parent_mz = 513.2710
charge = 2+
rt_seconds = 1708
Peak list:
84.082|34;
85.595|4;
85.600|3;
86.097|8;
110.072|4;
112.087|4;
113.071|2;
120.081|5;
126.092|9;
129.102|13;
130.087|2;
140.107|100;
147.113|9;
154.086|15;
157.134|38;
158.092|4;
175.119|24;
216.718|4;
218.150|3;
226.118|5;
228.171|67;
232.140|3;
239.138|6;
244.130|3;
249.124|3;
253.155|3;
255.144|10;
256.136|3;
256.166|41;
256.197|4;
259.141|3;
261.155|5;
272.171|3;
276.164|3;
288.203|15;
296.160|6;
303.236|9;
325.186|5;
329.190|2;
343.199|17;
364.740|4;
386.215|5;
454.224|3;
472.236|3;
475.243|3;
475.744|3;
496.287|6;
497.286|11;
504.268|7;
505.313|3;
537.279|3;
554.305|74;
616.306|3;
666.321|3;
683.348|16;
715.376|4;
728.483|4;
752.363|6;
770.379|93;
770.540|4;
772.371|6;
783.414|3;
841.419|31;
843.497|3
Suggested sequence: K[+56.0262]ASEPAGGPR [90%]
Mods: propionylation on K1
Calculated mass: 1024.5302 Da
Explained intensity: 58%
Backbone bonds with an ion: 8 of 9
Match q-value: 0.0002
Observed mass: 1024.527 Da
Annotated peaks:
- 112.087: imm R-NH3
- 157.134: a1
- 158.092: y1-NH3
- 175.119: y1
- 226.118: PAG internal
- 228.171: a2
- 239.138: b2-NH3
- 255.144: y2-NH3
- 256.166: b2
- 272.171: y2
- 325.186: b3-H2O
- 329.190: y3
- 343.199: b3
- 386.215: y4
- 472.236: b4
- 504.268: precursor-H2O(2+)
- 537.279: y6-NH3
- 554.305: y6
- 666.321: y7-NH3
- 683.348: y7
- 752.363: y8-H2O
- 770.379: y8
- 841.419: y9

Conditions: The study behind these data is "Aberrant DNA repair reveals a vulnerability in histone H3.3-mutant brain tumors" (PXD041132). This one is from Homo sapiens. Recorded for this sample: strain: U2OS; material: cells (histone gel bands from total extract). Protein cleavage by trypsin. Mass spectrometer: Q Exactive HF. Fragmentation method: HCD.